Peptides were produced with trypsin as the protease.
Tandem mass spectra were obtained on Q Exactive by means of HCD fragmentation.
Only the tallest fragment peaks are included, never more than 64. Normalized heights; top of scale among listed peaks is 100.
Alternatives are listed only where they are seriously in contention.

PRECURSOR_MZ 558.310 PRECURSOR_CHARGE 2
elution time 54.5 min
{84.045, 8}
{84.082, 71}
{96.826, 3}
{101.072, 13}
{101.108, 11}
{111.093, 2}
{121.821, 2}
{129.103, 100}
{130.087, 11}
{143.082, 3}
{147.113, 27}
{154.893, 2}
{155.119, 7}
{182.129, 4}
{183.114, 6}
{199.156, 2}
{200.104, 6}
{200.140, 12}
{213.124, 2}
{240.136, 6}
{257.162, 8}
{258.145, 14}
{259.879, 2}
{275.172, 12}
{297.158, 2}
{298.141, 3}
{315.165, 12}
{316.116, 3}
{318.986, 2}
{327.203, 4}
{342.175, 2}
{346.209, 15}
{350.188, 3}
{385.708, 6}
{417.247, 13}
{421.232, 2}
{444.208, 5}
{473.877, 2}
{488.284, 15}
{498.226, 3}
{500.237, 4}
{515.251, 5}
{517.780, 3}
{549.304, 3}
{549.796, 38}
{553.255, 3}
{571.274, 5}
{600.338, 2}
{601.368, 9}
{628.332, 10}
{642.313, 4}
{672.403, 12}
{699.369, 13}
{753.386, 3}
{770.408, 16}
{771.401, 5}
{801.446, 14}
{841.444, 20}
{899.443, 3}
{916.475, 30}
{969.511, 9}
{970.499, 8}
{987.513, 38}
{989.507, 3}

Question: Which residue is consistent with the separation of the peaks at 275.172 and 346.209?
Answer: A residue mass of 71.037, that of alanine (A), matches the observed gap of 71.037.

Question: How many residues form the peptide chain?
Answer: Residues: 10.

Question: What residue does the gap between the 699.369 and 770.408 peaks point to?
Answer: A residue mass of 71.037, that of alanine (A), matches the observed gap of 71.039.

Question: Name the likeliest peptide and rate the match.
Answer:
#1 KAQEELAAQK - 99%

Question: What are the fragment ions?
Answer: 129.103 y1-H2O, 84.082 imm. K-NH3, 987.513 y9, 549.796 p-NH3 2+, 916.475 y8, 147.113 y1, 841.444 b8, 770.408 b7, 346.209 y3, 258.145 y2-NH3, 417.247 y4, 699.369 b6, 101.072 imm. Q, 275.172 y2, 200.140 b2, 130.087 y1-NH3, 101.108 a1, 969.511 b9, 257.162 y2-H2O, 84.045 imm. E-H2O, 385.708 b7 2+, 200.104 internal AQ, 183.114 b2-NH3, 182.129 b2-H2O, 500.237 internal QEEL, 549.304 p-H2O 2+, 753.386 b7-NH3, 350.188 b6 2+, 899.443 y8-NH3, 143.082 internal AA

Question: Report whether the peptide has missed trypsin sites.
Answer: The peptide has 1, after K1.

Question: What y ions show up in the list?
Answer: y1, y2, y3, y4, y8 and y9.

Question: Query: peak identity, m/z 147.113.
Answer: The identity of the m/z 147.113 peak is y1: the last residue (K), charge 1+.

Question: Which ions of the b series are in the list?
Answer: b2, b6, b7, b8 and b9.